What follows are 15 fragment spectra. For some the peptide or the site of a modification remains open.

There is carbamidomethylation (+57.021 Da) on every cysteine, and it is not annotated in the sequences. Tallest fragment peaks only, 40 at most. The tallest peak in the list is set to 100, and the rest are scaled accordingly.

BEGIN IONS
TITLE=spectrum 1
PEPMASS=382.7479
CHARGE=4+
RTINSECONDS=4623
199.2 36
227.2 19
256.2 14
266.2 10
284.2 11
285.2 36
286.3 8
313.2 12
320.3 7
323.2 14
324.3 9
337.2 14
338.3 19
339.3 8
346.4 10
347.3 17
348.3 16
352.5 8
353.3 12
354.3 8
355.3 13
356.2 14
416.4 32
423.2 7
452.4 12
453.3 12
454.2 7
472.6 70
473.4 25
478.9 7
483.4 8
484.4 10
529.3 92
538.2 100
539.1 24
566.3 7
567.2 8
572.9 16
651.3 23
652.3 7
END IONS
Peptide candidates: {"VANVSLLALYK(+8.01)GK(+8.01)K(+8.01)": 0.99}
Share of listed intensity explained: 35%
Protein's organism: Homo sapiens
Precursor neutral mass: 1526.962 Da
Peak labels:
| m/z | ion |
|---|---|
| 285.2 | b3 |
| 416.4 | y7++ |
| 472.6 | y8++ |
| 484.4 | y4 |
| 529.3 | y9++ |
| 566.3 | b6-H2O |
| 567.2 | b6-NH3 |
| 572.9 | y10++ |

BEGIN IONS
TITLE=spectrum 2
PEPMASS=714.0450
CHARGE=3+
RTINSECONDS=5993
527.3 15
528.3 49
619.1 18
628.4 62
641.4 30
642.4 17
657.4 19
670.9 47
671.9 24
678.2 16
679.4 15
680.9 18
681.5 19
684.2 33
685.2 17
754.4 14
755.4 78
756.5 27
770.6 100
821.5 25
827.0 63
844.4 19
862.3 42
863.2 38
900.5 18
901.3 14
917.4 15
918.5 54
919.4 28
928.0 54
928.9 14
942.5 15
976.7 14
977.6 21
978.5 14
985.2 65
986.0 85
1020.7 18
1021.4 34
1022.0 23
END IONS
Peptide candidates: {"VADMALHYANK(+8.01)YNIMLVR(+10.01)": 0.99}
Share of listed intensity explained: 51%
Protein's organism: Homo sapiens
Precursor neutral mass: 2139.113 Da
Peak labels:
| m/z | ion |
|---|---|
| 528.3 | y4 |
| 619.1 | y15+++ |
| 641.4 | y5 |
| 755.4 | y6 |
| 756.5 | y6 isotope |
| 770.6 | y12++ |
| 827.0 | y13++ |
| 862.3 | y14++ |
| 900.5 | y7-H2O |
| 918.5 | y7 |
| 919.4 | y7 isotope |
| 928.0 | y15++ |
| 985.2 | y16++ |
| 1021.4 | y17++ |

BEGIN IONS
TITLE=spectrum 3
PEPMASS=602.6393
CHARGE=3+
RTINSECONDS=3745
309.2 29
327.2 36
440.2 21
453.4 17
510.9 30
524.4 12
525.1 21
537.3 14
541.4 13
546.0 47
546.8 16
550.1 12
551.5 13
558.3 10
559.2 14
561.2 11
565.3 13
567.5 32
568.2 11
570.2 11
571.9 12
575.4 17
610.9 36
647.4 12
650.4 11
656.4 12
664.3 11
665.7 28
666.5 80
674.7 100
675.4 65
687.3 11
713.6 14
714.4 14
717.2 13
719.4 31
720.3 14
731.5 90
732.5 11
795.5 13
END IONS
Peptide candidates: {"ESQLQEADLQVDK(+8.01)ER(+10.01)": 0.99}
Share of listed intensity explained: 45%
Protein's organism: Homo sapiens
Precursor neutral mass: 1804.896 Da
Peak labels:
| m/z | ion |
|---|---|
| 327.2 | b3-H2O |
| 440.2 | b4-H2O |
| 453.4 | y7++ |
| 510.9 | y8++ |
| 546.0 | y9++ |
| 565.3 | y4 |
| 571.9 | b10++ |
| 610.9 | y10++ |
| 647.4 | y5-NH3 |
| 664.3 | y5 |
| 674.7 | y11++ |
| 731.5 | y12++ |
| 795.5 | y13++ |

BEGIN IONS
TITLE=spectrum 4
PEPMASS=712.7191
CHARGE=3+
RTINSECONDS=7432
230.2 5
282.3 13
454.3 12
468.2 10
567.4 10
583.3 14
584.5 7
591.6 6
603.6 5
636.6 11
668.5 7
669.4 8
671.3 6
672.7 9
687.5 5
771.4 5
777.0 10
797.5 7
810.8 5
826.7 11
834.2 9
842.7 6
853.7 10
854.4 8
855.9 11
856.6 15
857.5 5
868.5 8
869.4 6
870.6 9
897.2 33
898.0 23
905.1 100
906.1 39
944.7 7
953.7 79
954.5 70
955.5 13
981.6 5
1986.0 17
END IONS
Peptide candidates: {"IDVPANR(+10.01)YDLLCLEGLVR(+10.01)": 0.90}
Share of listed intensity explained: 27%
Protein's organism: Homo sapiens
Precursor neutral mass: 2135.135 Da
Peak labels:
| m/z | ion |
|---|---|
| 454.3 | y4 |
| 468.2 | a5 |
| 583.3 | y5 |
| 636.6 | y16+++ |
| 856.6 | y7 or y14++ |
| 870.6 | b15++ |
| 905.1 | y15++ |

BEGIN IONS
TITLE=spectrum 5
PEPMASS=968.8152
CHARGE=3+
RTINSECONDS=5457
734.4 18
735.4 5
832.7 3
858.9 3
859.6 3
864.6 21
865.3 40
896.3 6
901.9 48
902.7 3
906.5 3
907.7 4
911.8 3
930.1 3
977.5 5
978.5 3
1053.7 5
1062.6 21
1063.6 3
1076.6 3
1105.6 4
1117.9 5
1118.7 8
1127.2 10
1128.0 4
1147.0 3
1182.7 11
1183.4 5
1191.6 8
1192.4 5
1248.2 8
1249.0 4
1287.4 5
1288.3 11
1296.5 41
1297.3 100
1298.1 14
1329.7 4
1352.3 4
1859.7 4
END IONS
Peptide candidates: {"ALQPLEEGEDEEK(+8.01)VSHQAGDHWLIR(+10.01)": 0.90}
Share of listed intensity explained: 29%
Protein's organism: Homo sapiens
Precursor neutral mass: 2903.424 Da
Peak labels:
| m/z | ion |
|---|---|
| 734.4 | y5 |
| 735.4 | y5 isotope |
| 906.5 | y7 |
| 977.5 | y8 |
| 978.5 | y8 isotope |
| 1062.6 | y18++ |
| 1105.6 | y9 |
| 1127.2 | y19++ |
| 1182.7 | y20-H2O++ |
| 1191.6 | y20++ |
| 1296.5 | y22++ |
| 1329.7 | y11 |

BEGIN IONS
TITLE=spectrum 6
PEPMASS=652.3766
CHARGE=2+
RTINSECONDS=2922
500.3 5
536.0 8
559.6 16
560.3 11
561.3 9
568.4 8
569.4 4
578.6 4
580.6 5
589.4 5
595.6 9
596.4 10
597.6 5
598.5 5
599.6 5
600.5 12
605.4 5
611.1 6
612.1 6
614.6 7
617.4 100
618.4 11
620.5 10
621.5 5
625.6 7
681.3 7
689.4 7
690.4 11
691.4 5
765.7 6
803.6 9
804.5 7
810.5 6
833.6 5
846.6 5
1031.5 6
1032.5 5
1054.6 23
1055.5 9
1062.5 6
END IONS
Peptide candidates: {"LK(+8.01)DEEISAAAIK(+8.01)": 0.80}
Precursor neutral mass: 1302.739 Da
Peak labels:
| m/z | ion |
|---|---|
| 568.4 | y6 |
| 605.4 | b5-H2O |
| 810.5 | y8 |
| 1054.6 | y10 |
| 1055.5 | y10 isotope |

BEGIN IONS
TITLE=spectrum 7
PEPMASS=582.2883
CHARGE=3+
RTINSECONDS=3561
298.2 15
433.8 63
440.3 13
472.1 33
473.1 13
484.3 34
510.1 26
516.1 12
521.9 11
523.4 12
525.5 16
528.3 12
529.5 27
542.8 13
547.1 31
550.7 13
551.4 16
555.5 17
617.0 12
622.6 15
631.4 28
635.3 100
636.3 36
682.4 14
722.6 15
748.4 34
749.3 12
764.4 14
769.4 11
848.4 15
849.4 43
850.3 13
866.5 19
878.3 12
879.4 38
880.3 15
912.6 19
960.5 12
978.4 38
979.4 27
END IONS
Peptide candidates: {"GK(+4.03)SDENEDPSVVGEFK(+4.03)": 0.90}
Share of listed intensity explained: 45%
Protein's organism: Homo sapiens
Precursor neutral mass: 1743.843 Da
Peak labels:
| m/z | ion |
|---|---|
| 298.2 | y2 |
| 433.8 | y8++ |
| 440.3 | b8++ |
| 484.3 | y4 |
| 523.4 | b10-H2O++ |
| 631.4 | b12++ |
| 635.3 | b6 |
| 636.3 | b6 isotope |
| 682.4 | y6 |
| 764.4 | b7 |
| 769.4 | y7 |
| 866.5 | y8 |
| 879.4 | b8 |
| 880.3 | b8 isotope |

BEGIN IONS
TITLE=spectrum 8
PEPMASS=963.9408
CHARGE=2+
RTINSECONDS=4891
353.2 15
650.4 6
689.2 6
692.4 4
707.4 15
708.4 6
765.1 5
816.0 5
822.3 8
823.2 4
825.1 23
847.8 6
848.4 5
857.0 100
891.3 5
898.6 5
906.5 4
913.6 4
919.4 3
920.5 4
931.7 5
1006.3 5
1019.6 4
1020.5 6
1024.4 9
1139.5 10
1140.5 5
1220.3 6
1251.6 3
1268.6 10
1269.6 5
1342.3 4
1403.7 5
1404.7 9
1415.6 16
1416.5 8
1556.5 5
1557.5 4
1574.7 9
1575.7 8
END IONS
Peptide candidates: {"VDPSLM(+15.99)EDSDDGPSLPTK(+8.01)": 0.99}
Share of listed intensity explained: 69%
Protein's organism: Homo sapiens
Precursor neutral mass: 1925.867 Da
Peak labels:
| m/z | ion |
|---|---|
| 353.2 | y3 |
| 650.4 | y6 |
| 707.4 | y7 |
| 822.3 | y8 |
| 823.2 | y8 isotope |
| 857.0 | y16++ |
| 919.4 | y9-H2O |
| 920.5 | y9-NH3 |
| 1024.4 | y10 |
| 1139.5 | y11 |
| 1140.5 | y11 isotope |
| 1220.3 | b11 |
| 1251.6 | y12-NH3 |
| 1268.6 | y12 |
| 1269.6 | y12 isotope |
| 1415.6 | y13 |
| 1416.5 | y13 isotope |
| 1556.5 | b15-H2O |
| 1557.5 | b15-H2O isotope |
| 1574.7 | b15 |
| 1575.7 | b15 isotope |

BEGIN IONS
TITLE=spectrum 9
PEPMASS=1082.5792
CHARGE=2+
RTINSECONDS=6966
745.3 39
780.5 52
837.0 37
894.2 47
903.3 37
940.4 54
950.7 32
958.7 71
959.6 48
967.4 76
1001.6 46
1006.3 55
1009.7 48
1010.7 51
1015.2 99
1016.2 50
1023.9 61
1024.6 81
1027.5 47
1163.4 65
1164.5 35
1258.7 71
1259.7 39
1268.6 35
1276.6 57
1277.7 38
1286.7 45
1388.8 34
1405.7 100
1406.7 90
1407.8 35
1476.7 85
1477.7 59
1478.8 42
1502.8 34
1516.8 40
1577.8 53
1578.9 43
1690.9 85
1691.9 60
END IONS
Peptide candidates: {"VGEFSGANK(+8.01)EK(+8.01)LEATINELV": 0.99}
Share of listed intensity explained: 44%
Protein's organism: Homo sapiens
Precursor neutral mass: 2163.144 Da
Peak labels:
| m/z | ion |
|---|---|
| 745.3 | b8-NH3 |
| 1001.6 | y9 |
| 1027.5 | b10 |
| 1258.7 | b12-H2O |
| 1259.7 | b12-H2O isotope |
| 1276.6 | b12 |
| 1277.7 | b12 isotope |
| 1405.7 | b13 |
| 1406.7 | b13 isotope |
| 1476.7 | b14 |
| 1477.7 | b14 isotope |
| 1516.8 | y13 |
| 1577.8 | b15 |
| 1578.9 | b15 isotope |
| 1690.9 | b16 |
| 1691.9 | b16 isotope |

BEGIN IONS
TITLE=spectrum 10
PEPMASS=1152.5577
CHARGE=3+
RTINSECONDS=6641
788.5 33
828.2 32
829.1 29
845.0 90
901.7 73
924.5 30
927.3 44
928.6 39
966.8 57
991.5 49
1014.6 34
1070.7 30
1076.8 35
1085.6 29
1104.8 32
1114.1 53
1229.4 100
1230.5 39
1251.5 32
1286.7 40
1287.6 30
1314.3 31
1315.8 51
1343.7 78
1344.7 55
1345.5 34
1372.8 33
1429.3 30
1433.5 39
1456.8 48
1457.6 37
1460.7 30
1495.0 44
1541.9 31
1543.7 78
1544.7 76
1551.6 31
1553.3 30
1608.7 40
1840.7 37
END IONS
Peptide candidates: {"K(+8.01)EAESCDCLQGFQLTHSLGGGTGSGMGTLLISK(+8.01)": 0.45, "K(+8.01)EAESCDCLQGFQLTHSLGGGTGSGMGTLLLSK(+8.01)": 0.45}
Precursor neutral mass: 3454.651 Da
Peak labels, taking the likeliest candidate:
| m/z | ion |
|---|---|
| 828.2 | b7 |
| 927.3 | y9 |
| 1014.6 | y10 |
| 1085.6 | y22++ or b19++ |
| 1114.1 | y23++ or b20++ |
| 1229.4 | b10 or y13 |
| 1286.7 | y14 |
| 1287.6 | y14 isotope |
| 1343.7 | y15 |
| 1344.7 | y15 isotope |
| 1433.5 | b12 |
| 1456.8 | y16 |
| 1457.6 | y16 isotope |
| 1495.0 | b29++ |
| 1543.7 | y17 |
| 1544.7 | y17 isotope |

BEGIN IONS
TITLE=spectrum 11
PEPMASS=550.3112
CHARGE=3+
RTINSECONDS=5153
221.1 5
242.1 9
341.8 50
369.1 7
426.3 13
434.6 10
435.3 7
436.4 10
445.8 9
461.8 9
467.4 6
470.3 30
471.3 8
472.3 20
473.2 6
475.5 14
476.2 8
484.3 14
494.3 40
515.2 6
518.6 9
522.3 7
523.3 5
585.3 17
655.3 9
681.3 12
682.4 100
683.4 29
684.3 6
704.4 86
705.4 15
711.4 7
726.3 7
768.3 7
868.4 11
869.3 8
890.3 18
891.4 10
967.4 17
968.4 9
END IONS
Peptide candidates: {"LQGGK(+8.01)DFNVPLSISR(+10.01)": 0.90}
Share of listed intensity explained: 57%
Protein's organism: Homo sapiens
Precursor neutral mass: 1647.912 Da
Peak labels:
| m/z | ion |
|---|---|
| 242.1 | b2 |
| 341.8 | y6++ |
| 434.6 | b8++ |
| 472.3 | y4 |
| 473.2 | y4 isotope |
| 484.3 | b9++ |
| 585.3 | y5 |
| 682.4 | y6 |
| 683.4 | y6 isotope |
| 704.4 | y13++ |
| 768.3 | y14++ |
| 868.4 | b8 |
| 967.4 | b9 |
| 968.4 | b9 isotope |

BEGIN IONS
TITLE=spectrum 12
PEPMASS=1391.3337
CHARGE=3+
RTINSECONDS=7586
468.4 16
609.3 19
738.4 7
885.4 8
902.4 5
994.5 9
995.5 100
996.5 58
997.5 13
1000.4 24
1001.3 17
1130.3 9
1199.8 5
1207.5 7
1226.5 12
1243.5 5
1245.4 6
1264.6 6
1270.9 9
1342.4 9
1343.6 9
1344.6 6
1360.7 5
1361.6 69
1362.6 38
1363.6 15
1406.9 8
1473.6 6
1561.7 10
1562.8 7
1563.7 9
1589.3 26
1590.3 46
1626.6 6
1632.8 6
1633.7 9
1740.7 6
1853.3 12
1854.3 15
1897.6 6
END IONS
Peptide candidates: {"R(+10.01)VDIDEFDENK(+8.01)FVDEQEEAAAAAAEPGPDPSEVDGLLR(+10.01)": 0.90}
Share of listed intensity explained: 69%
Protein's organism: Homo sapiens
Precursor neutral mass: 4170.979 Da
Peak labels:
| m/z | ion |
|---|---|
| 468.4 | y4 |
| 609.3 | b5 |
| 738.4 | b6 |
| 885.4 | b7 |
| 995.5 | y9 |
| 996.5 | y9 isotope |
| 1000.4 | b8 |
| 1001.3 | b8 isotope |
| 1199.8 | b20++ |
| 1243.5 | b10 |
| 1264.6 | y12 |
| 1270.9 | b22++ |
| 1343.6 | y13-H2O |
| 1361.6 | y13 |
| 1362.6 | y13 isotope |
| 1473.6 | y14-NH3 |
| 1561.7 | y15 |
| 1562.8 | y15 isotope |
| 1589.3 | b29++ |
| 1632.8 | y16 |
| 1740.7 | b14 |

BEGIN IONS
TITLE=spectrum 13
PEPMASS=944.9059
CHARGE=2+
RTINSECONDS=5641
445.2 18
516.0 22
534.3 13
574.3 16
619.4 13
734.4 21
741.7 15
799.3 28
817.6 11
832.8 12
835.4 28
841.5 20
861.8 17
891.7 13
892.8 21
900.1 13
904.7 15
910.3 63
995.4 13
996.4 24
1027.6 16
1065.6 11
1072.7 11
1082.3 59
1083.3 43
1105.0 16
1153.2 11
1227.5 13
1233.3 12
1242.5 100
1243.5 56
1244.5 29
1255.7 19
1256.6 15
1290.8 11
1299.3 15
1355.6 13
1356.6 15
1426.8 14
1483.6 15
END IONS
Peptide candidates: {"EYLGAICSCTCFGGQR(+10.01)": 0.99}
Share of listed intensity explained: 49%
Protein's organism: Homo sapiens
Precursor neutral mass: 1887.797 Da
Peak labels:
| m/z | ion |
|---|---|
| 445.2 | b4-H2O |
| 534.3 | b5 |
| 574.3 | y5 |
| 619.4 | a6 |
| 734.4 | y6 |
| 799.3 | y14++ |
| 835.4 | y7 |
| 995.4 | y8 |
| 1082.3 | y9 |
| 1083.3 | y9 isotope |
| 1242.5 | y10 |
| 1243.5 | y10 isotope |
| 1355.6 | y11 |
| 1483.6 | y13 |

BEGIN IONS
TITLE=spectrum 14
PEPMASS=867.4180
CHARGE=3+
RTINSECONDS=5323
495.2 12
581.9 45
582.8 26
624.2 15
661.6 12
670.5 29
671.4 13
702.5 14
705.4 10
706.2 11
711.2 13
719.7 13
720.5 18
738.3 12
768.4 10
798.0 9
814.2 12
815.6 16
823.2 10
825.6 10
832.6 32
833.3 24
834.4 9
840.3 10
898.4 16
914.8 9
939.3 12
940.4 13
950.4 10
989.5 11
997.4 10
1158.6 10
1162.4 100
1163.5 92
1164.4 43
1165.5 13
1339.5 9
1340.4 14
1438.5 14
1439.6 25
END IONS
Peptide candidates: {"ADVDVSGPK(+8.01)M(+15.99)DAEVPDVNIEGPDAK(+8.01)": 0.90}
Share of listed intensity explained: 50%
Protein's organism: Homo sapiens
Precursor neutral mass: 2599.232 Da
Peak labels:
| m/z | ion |
|---|---|
| 495.2 | y5 |
| 581.9 | y11++ |
| 624.2 | y6 |
| 670.5 | b13++ |
| 719.7 | b14++ |
| 768.4 | b15++ |
| 825.6 | b16++ |
| 833.3 | y8-H2O |
| 834.4 | y8-H2O isotope |
| 950.4 | y9 |
| 1162.4 | y11 |
| 1163.5 | y11 isotope |
| 1339.5 | b13 |
| 1438.5 | b14 |

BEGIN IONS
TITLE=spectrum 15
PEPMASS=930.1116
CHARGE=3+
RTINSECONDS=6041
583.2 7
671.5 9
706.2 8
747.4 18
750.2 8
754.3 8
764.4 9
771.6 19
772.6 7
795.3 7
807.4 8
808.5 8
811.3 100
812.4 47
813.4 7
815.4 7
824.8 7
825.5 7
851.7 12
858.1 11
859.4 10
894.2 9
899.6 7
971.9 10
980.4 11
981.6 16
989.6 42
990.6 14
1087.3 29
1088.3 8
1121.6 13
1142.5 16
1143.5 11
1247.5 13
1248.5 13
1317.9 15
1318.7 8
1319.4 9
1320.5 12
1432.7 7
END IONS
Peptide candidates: {"AYHEQLTVAEITNACFEPANQM(+15.99)VK(+8.01)": 0.90}
Share of listed intensity explained: 59%
Protein's organism: Homo sapiens
Precursor neutral mass: 2787.313 Da
Peak labels:
| m/z | ion |
|---|---|
| 771.6 | b14++ |
| 811.3 | y7 |
| 812.4 | y7 isotope |
| 825.5 | b7-H2O |
| 851.7 | b15++ |
| 980.4 | b17-H2O++ |
| 989.6 | b17++ |
| 1087.3 | y9 |
| 1088.3 | y9 isotope |
| 1121.6 | b20-H2O++ |
| 1142.5 | b10 |
| 1143.5 | b10 isotope |
| 1247.5 | y10 |
| 1317.9 | b23++ |
| 1432.7 | y12 |

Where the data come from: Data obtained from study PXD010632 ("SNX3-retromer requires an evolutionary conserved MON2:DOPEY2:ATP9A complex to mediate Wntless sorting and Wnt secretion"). Sample: Homo sapiens. Conditions of this sample: strain: RPE-1; material: cell lysate; extract: GFP nanotrap immunoprecipitation; silac channels: GFP (light), GFP-SNX3 (medium), GFP-SNX12 (heavy). The proteins had been digested by trypsin. Fragment spectra were generated by CID and measured on LTQ Orbitrap Velos. The fragment scans are low resolution (about ±0.5 m/z).